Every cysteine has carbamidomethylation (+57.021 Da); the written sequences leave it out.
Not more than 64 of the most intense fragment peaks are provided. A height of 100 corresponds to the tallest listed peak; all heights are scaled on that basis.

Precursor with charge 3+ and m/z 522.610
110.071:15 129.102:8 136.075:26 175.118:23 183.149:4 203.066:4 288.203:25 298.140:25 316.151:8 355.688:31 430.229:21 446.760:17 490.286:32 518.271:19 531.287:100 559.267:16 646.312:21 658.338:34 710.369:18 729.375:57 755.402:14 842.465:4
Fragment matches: 531.287 y5 | 490.286 b4 | 355.688 b6++ | 136.075 imm. Y | 175.118 y1 | 646.312 y6 | 518.271 b9++ | 710.369 b6 | 110.071 imm. H
Suggested sequence: RPVHYGPIDPATSR
Estimated confidence: 90%
Modifications: none
Chemical formula: C69H108N22O20
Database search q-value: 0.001
Source protein: RNA helicase (hrpA, Q88EC0)
Species: Pseudomonas putida
Order not fixed by the main ion series: R1-H4, Y5-G6, P7-I8, P10-S13

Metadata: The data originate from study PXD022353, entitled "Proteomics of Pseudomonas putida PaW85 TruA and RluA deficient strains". Sample: Pseudomonas putida KT2440. The sample: strain: PaW85 (KT2440 isogenic); material: whole cells; genotype: rluA deletion; medium: M9 glucose + casamino acids; time: mid-log phase. Peptides were generated by digestion with trypsin. Source instrument: LTQ Orbitrap XL.